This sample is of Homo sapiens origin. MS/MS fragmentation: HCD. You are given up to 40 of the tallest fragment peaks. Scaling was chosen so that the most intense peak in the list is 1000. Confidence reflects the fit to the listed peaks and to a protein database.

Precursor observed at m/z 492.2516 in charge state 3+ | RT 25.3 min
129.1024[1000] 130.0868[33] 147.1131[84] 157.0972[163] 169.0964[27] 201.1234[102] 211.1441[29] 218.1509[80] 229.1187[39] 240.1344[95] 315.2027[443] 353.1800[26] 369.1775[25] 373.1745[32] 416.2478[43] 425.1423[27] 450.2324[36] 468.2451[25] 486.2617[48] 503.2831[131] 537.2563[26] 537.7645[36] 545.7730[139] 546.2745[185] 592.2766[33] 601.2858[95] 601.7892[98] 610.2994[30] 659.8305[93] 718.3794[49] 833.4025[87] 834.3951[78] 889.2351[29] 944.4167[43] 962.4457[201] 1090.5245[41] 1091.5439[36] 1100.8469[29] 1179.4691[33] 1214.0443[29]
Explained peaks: 147.1131 is y1 +K, 218.1509 is y2 +A, 315.2027 is y3 +P, 416.2478 is y4 +T, 503.2831 is y5 +S, 718.3794 is y7 +SQ, 833.4025 is y8 +D, 962.4457 is y9 +E, 545.7730 is y10 2+ +K, 610.2994 is y11 2+ +E, 659.8305 is y12 2+ +V, 157.0972 is b2 +GV, 130.0868 is y1-NH3, 201.1234 is y2-NH3, 486.2617 is y5-NH3, 537.2563 is y10-NH3 2+, 601.2858 is y11-H2O 2+, 601.7892 is y11-NH3 2+, 129.1024 is a2, 169.0964 is internal PA, 229.1187 is internal VE, 373.1745 is internal KED, 546.2745 is y10 2+ M+1
Proposed peptide: GVVEKEDSQSTPAK
Confidence in the match: 0.99
Formula: C61H103N17O25
Monoisotopic mass: 1473.7311 Da
Error: +1.3 ppm
Explained intensity: 83%
Measured neutral mass: 1473.733 Da